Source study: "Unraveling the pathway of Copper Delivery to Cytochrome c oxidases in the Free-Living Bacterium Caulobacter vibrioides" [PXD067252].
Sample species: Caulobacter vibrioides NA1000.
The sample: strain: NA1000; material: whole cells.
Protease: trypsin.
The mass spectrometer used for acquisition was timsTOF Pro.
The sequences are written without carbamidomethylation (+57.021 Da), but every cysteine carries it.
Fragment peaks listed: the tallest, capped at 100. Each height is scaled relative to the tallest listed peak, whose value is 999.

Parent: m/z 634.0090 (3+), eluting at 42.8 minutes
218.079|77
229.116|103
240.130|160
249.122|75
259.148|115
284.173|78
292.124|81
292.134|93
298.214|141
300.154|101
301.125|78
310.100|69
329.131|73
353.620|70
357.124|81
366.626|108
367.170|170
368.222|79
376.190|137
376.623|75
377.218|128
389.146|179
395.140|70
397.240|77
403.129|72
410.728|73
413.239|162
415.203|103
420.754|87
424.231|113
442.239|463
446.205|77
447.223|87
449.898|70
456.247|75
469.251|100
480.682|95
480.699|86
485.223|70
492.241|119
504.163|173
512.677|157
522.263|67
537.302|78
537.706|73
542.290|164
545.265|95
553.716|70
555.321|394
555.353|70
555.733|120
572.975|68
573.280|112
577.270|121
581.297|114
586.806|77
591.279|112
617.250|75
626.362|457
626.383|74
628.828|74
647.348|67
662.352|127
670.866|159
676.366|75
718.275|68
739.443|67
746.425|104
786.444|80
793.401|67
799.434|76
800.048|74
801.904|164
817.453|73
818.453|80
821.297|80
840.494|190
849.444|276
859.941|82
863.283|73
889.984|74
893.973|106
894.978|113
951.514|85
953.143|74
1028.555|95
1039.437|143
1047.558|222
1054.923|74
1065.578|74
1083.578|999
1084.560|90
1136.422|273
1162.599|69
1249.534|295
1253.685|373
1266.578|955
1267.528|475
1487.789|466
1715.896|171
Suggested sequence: IAIDFSGLGADTLALSAHK [99%]
Modified residues: none
Elemental formula: C85H138N22O27
Fragment annotation: 284.17 [y2]; 298.21 [b3]; 300.15 [int AID]; 413.24 [b4]; 420.75 [y8^2]; 424.23 [y4-H2O]; 442.24 [y4]; 447.22 [int AIDF]; 469.25 [y9-H2O^2]; 542.29 [y11^2]; 555.32 [y5]; 626.36 [y6]; 647.35 [b6]; 662.35 [y14-NH3^2]; 670.87 [y14^2]; 739.44 [y7]; 793.40 [y16-NH3^2]; 799.43 [b8-H2O]; 801.90 [y16^2]; 817.45 [b8]; 840.49 [y8]; 849.44 [y17-H2O^2]; 893.97 [y18^2]; 1065.58 [y11-H2O]; 1083.58 [y11]; 1253.69 [y13]; 1487.79 [y15]; 1715.90 [y17]